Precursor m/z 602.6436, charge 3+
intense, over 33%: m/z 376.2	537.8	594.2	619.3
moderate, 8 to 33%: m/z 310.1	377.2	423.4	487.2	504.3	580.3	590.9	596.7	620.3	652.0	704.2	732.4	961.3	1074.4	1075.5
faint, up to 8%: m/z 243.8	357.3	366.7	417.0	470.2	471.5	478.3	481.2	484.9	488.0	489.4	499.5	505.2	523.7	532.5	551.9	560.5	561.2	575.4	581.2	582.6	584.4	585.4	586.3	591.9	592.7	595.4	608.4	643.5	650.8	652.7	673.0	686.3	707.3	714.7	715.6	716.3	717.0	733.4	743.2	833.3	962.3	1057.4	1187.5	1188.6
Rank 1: M(ox)EAENLEQLIDQK(tmt)
Certainty: confident
Monoisotopic mass: 1804.9080 Da | Backbone bonds with an ion: 8 of 12 | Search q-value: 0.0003 | Protein's organism: Homo sapiens
What each peak is:
b10^2+ 594.2
b9^2+ 537.8
y3 619.3
y1 376.2
b9 1074.4
y2 504.3
p-H2O^3+ 596.7
y3 M+1 620.3
y4 732.4
b8 961.3
b11^2+ 652.0
y3^2+ 310.1
y5^2+ 423.4
y1 M+1 377.2
b6 704.2
b9 M+1 1075.5
y6^2+ or y2-NH3 487.2
y4^2+ 366.7
y7^2+ 551.9
b8^2+ 481.2
b7 833.3
b8 M+1 962.3
y2 M+1 505.2
y4 M+1 733.4
b10 1187.5
b9-NH3 1057.4
y8^2+ 608.4
b10 M+1 1188.6

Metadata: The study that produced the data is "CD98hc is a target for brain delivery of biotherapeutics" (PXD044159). Sample organism: Homo sapiens. Digested with trypsin. Acquired on Orbitrap Fusion with CID. MS2 resolution: low (0.5 m/z tolerance).